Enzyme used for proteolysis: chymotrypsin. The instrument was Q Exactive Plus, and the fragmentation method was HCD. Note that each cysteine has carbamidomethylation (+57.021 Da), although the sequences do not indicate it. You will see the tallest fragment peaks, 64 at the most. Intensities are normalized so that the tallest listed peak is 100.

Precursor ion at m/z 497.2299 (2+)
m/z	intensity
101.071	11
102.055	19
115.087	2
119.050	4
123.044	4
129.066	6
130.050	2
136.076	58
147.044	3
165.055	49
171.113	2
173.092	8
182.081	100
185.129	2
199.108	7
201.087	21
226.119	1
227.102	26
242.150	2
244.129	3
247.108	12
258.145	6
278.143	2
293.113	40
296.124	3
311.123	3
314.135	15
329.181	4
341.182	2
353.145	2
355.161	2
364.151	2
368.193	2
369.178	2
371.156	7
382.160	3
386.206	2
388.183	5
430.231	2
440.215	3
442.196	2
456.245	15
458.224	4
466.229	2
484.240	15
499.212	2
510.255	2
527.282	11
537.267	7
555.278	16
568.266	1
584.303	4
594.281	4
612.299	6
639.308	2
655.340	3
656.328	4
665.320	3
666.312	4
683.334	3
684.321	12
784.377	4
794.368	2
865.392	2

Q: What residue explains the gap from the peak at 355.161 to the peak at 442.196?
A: The spacing comes out at 87.035. That corresponds to serine (S), residue mass 87.032.

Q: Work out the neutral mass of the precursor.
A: Take the m/z, subtract 1.00728, multiply what remains by 2, and you get 992.445 Da.

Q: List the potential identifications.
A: GAPESGLAEY
Posterior probability: 99%

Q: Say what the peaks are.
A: 182.081: y_1+, 311.123: y_2+, 382.160: y_3+, 865.392: y_8+, 129.066: b_2+, 226.119: b_3+, 355.161: b_4+, 442.196: b_5+, 499.212: b_6+, 612.299: b_7+, 683.334: b_8+, 293.113: y_2-H2O+, 364.151: y_3-H2O+, 594.281: b_7-H2O+, 665.320: b_8-H2O+, 794.368: b_9-H2O+, 101.071: a_2+, 584.303: a_7+, 655.340: a_8+, 171.113: internal-GL, 173.092: internal-AE-CO, 185.129: internal-LA, 199.108: internal-PE-CO, 201.087: internal-AE, 227.102: internal-PE, 242.150: internal-GLA, 258.145: internal-SGL, 296.124: internal-PES-H2O, 314.135: internal-PES, 329.181: internal-SGLA, 371.156: internal-PESG, 484.240: internal-PESGL, 555.278: internal-PESGLA, 102.055: imm. E, 136.076: imm. Y